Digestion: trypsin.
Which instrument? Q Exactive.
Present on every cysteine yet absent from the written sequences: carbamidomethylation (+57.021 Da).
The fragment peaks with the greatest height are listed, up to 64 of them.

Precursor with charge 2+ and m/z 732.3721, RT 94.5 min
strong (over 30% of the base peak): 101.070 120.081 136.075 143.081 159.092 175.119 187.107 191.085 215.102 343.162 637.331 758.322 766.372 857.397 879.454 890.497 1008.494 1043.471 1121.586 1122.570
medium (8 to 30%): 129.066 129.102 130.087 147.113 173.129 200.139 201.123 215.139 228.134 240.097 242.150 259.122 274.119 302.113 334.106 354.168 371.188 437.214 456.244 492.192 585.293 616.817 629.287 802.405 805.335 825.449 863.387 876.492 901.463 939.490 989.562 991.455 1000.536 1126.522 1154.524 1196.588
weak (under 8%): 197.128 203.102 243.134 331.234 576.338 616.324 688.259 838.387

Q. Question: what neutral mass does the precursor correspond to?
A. 1462.730 Da, which is the difference m/z − 1.00728 multiplied by 2.

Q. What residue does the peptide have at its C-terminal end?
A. R, that is, arginine.

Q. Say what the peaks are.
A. y1 +R 175.119 | y3 +FD 437.214 | y5 +SL 637.331 | y6 +E 766.372 | y7 +I 879.454 | y8 +E 1008.494 | y9 +L 1121.586 | b2 +DV 215.102 | b3 +Q 343.162 | b4 +L 456.244 | b5 +E 585.293 | y10-H2O 2+ 616.324 | y10-NH3 2+ 616.817 | a2 187.107 | VQ-CO internal 200.139 | LE-CO internal 215.139 | VQ internal 228.134 | QL internal 242.150 | LE internal 243.134 | immonium Q 101.070 | immonium F 120.081

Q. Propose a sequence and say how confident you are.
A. DVQLEIESLFDR (99%)
Another precursor seems to contribute: SLDREFDQYWVECFFR [z=3] - b2 201.123 | y4 629.287 | y6 857.397 | b7 863.387 | y7 1043.471